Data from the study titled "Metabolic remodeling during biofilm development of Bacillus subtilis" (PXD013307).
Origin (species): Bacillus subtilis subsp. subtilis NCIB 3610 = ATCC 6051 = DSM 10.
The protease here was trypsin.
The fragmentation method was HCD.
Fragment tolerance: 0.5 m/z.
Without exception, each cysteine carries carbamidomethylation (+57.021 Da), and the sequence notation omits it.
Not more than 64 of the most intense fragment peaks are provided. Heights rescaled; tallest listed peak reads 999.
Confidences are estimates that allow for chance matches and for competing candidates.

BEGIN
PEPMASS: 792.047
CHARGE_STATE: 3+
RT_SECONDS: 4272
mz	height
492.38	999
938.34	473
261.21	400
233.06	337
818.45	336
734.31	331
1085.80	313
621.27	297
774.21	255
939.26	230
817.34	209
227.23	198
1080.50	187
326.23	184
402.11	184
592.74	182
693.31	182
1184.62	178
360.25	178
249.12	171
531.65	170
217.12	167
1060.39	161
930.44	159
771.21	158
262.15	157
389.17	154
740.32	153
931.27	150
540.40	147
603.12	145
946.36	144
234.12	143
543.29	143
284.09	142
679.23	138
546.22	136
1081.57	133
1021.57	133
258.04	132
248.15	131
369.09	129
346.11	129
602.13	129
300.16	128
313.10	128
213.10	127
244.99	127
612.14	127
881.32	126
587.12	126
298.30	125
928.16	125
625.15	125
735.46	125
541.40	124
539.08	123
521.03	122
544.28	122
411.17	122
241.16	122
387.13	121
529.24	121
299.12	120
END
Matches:
* GISEEEATEMIVM[+15.9949]GFIEPFTK [almost certain, 99%]
Modified residues: oxidation on M13 | Calculated mass: 2373.1120 Da | Share of listed intensity explained: 36% | Cleavages seen: 12 of 20 | Source protein: Iron-sulfur cluster assembly protein SufB (sufB, O32162) | Protein positions: 422-442 | Species: Bacillus subtilis | Neutral mass: 2373.119 Da | Order not shown by the fragments: G1-S3, E5-T8, M10-I11, P18-F19, T20-K21
What each peak is: 248.15 = y2; 492.38 = y4; 621.27 = y5; 734.31 = y6; 881.32 = y7; 938.34 = y8; 1085.80 = y9; 543.29 = y9^2; 1184.62 = y10; 592.74 = y10^2; 258.04 = b3; 387.13 = b4; 817.34 = b8; 946.36 = b9; 369.09 = b4-H2O; 735.46 = y6 iso1; 939.26 = y8 iso1